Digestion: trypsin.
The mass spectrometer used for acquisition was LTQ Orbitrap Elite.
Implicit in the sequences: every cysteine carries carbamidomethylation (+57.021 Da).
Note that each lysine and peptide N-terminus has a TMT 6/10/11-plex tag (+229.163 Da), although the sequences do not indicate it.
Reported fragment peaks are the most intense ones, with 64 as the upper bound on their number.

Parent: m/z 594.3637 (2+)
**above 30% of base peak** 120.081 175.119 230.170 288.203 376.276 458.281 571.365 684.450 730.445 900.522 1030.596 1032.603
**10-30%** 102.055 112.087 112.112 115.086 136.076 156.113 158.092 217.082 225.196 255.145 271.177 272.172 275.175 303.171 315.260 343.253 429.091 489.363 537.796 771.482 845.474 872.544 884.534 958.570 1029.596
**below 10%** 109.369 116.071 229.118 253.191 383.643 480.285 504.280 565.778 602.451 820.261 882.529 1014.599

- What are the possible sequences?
  LDLISELR, probability 99%

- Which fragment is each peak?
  {"102.055": "Imm-E", "112.087": "Imm-R-17", "158.092": "y1-17", "175.119": "y1", "217.082": "internal SE", "229.118": "internal DL", "230.170": "cleaved tag", "271.177": "y2-17", "288.203": "y2", "315.260": "a1", "343.253": "b1", "458.281": "b2", "504.280": "y4", "571.365": "b3", "684.450": "b4", "730.445": "y6", "771.482": "b5", "845.474": "y7", "900.522": "b6"}

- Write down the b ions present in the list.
  b1, b2, b3, b4, b5 and b6.

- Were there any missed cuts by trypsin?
  Zero missed sites.

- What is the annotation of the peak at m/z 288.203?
  m/z 288.203 is identified as y2, representing the last 2 residues (LR), charge 1+.

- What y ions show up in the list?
  y1, y2, y4, y6 and y7.